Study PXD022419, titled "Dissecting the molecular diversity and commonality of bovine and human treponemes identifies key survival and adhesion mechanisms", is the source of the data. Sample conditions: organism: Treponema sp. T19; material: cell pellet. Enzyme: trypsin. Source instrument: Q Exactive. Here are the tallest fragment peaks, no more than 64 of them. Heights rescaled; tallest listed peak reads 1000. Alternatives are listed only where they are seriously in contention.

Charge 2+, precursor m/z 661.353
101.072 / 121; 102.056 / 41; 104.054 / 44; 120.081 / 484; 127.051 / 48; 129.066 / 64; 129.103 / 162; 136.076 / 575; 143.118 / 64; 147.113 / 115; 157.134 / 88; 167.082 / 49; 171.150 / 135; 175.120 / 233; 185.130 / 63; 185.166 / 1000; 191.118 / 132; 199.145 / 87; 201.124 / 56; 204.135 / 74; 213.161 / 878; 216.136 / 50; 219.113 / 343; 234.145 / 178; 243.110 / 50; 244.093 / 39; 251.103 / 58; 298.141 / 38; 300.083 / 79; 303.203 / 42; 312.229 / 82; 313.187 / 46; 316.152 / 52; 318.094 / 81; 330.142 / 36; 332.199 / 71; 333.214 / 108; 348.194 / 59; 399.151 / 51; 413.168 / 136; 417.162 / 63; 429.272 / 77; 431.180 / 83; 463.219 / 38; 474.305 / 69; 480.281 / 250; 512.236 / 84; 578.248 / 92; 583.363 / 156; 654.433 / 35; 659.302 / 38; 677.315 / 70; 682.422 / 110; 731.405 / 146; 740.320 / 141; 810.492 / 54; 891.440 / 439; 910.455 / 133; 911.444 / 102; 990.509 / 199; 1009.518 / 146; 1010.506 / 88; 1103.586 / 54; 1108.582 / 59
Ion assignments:
m/z 175.120: y1
m/z 474.305: y4
m/z 731.405: y7
m/z 891.440: y8
m/z 990.509: y9
m/z 1103.586: y10
m/z 219.113: b2
m/z 332.199: b3
m/z 191.118: a2
m/z 102.056: immonium E
m/z 120.081: immonium F
Possible identities:
1. FALVC[Carbamidomethyl]GAEVLSR, 99%
Modified residues: carbamidomethylation on C5
Calculated monoisotopic mass: 1320.6860 Da
Matched intensity: 25%
Bonds covered: 6 of 11
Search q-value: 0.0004
Protein: Beta-ketoacyl-[acyl-carrier-protein] synthase III (fabH, A0AA87NVR5)
Position in protein: 138-149
Probable co-eluting peptide: VLVVDDSIFVSK (2+), giving y1 147.113, b2 213.161, y2 234.145, b3 312.229, y3 333.214, y4 480.281, y8 910.455, y9 1009.518